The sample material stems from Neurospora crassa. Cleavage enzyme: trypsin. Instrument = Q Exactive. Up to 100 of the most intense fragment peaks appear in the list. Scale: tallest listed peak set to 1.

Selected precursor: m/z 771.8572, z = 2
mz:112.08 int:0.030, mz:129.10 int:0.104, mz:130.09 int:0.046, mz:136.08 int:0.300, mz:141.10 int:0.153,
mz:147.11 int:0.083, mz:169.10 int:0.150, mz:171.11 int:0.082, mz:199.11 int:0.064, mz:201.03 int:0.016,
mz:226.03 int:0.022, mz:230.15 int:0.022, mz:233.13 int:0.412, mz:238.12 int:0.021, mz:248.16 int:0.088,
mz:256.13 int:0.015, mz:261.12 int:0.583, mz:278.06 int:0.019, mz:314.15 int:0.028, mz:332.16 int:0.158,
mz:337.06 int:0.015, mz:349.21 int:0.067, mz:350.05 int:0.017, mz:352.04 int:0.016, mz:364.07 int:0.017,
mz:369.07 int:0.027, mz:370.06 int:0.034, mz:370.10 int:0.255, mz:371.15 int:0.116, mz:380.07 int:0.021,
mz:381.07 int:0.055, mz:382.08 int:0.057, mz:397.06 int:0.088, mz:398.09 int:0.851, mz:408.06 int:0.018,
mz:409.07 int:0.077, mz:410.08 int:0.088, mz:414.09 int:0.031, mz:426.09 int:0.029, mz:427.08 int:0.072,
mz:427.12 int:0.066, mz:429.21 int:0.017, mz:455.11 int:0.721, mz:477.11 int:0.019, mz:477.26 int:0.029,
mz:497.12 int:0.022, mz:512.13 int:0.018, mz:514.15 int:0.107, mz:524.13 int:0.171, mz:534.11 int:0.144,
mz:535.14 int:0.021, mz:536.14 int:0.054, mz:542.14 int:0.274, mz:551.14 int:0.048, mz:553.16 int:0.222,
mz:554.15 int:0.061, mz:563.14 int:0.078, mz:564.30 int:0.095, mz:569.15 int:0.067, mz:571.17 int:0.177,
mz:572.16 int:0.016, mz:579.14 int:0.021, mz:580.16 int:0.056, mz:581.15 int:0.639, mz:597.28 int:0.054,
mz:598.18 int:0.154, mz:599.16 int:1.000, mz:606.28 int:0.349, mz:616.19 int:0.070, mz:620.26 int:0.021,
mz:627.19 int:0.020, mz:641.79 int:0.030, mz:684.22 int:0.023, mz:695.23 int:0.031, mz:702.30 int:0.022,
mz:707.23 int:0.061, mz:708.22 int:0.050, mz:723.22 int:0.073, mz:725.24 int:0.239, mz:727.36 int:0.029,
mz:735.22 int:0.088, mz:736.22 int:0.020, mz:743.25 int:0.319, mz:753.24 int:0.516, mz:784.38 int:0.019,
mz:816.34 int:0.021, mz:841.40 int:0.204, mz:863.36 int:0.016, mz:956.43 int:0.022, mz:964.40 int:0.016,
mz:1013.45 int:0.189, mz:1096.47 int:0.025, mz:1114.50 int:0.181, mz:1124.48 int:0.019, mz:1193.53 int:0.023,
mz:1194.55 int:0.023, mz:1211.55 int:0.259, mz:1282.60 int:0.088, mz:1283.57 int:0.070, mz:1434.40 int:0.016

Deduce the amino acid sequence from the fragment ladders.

The precursor sits at m/z 771.8572 with charge 2+, so the neutral mass is 1541.700 Da.

Starting from water plus a proton (19.018), the y series reads from the C-terminus:
y1 147.11: +128.09 = K
y2 248.16: +101.05 = T
y3 349.21: +101.05 = T
y4 477.26: +128.05 = Q
y5 564.30: +87.04 = S
y6 727.36: +163.06 = Y
y7 784.38: +57.02 = G
y8 841.40: +57.02 = G
y9 956.43: +115.03 = D
y10 1013.45: +57.02 = G
y11 1114.50: +101.05 = T
y12 1211.55: +97.05 = P
y13 1282.60: +71.05 = A
MH+ minus the last y ion: 260.11 = perhaps L/I + M(+15.99), or P + Y (order unknown)

b fragments, read from the N-terminus, starting with one proton (1.007):
b2 261.12: +260.11 = perhaps L/I + M(+15.99), or P + Y (order unknown)
b3 332.16: +71.04 = A
b4 429.21: +97.05 = P
b 702.30: +273.09 = residues not identified by this step
b 816.34: +114.04 = a mass that would fit N, or G + G

Reading, N- to C-terminus: {260.11}APTGDGGYSQTTK (unresolved stretches are given as masses).

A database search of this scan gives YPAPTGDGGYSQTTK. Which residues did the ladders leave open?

Gap 260.11 -> YP (260.116)
Calculated mass 1541.700 Da; observed 1541.700 Da.

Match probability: 99%
Peak assignments: y1-H2O (129.10) | y1-NH3 (130.09) | imm Y (136.08) | y1 (147.11) | y2-H2O (230.15) | a2 (233.13) | int(PTG-H2O) (238.12) | y2 (248.16) | int(PTG) (256.13) | b2 (261.12) | b3-H2O (314.15) | b3 (332.16) | y3 (349.21) | int(PTGD) (371.15) | b4 (429.21) | y4 (477.26) | y5 (564.30) | y12-H2O++ (597.28) | y12++ (606.28) | y13++ (641.79) | b7 (702.30) | y6 (727.36) | y7 (784.38) | b9 (816.34) | y8 (841.40) | y9 (956.43) | y10 (1013.45) | y11-H2O (1096.47) | y11 (1114.50) | y12-H2O (1193.53) | y12-H2O iso1 (1194.55) | y12 (1211.55) | y13 (1282.60)